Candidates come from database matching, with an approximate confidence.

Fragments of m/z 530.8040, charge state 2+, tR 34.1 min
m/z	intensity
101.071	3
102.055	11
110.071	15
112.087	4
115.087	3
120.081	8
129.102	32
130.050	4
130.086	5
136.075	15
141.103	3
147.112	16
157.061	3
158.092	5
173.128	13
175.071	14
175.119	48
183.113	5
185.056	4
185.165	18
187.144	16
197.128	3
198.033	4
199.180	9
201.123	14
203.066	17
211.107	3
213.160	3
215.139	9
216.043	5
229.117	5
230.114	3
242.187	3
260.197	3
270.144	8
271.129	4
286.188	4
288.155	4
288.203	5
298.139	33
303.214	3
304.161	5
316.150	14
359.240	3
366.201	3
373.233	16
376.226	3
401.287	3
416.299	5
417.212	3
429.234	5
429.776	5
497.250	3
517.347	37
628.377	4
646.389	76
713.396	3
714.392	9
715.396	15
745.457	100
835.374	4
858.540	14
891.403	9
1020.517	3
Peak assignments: 175.12 -> y_1 +R, 303.21 -> y_2 +K, 416.30 -> y_3 +L, 517.35 -> y_4 +T, 646.39 -> y_5 +E, 745.46 -> y_6 +V, 373.23 -> y_6++, 858.54 -> y_7 +I, 429.78 -> y_7++, 203.07 -> b_2 +DS, 316.15 -> b_3 +I, 158.09 -> y_1-NH3, 286.19 -> y_2-NH3, 628.38 -> y_5-H2O, 185.06 -> b_2-H2O, 298.14 -> b_3-H2O, 175.07 -> a_2, 288.16 -> a_3, 173.13 -> int(SI-CO), 183.11 -> int(SI-H2O), 185.17 -> int(IV-CO), 187.14 -> int(TL-CO), 197.13 -> int(TL-H2O), 201.12 -> int(SI), 211.11 -> int(VE-H2O), 213.16 -> int(IV), 215.14 -> int(TL), 229.12 -> int(VE), 242.19 -> int(LK), 429.23 -> int(SIVE), 102.06 -> immonium E, 112.09 -> immonium R-NH3
ID: DSIVETLKR
Estimated probability: 99%
Calculated mass: 1059.5924 Da
Precursor mass error: +1.0 ppm
Matched intensity: 71%
Bond coverage: 7 of 8
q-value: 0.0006
From protein: ATP-dependent RNA helicase DHX29 (DHX29, Q7Z478)
Observed mass: 1059.593 Da
Order not fixed by the main ion series: D1-S2

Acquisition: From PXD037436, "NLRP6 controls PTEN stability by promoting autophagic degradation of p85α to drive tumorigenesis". The sample was obtained from Homo sapiens. Sample conditions: treatment: Flag-p85α plasmid transfection; extract: anti-Flag immunoprecipitation, SDS-PAGE in-gel digest. The peptides result from digestion with trypsin. The spectra come from Q Exactive, and fragmentation was by HCD.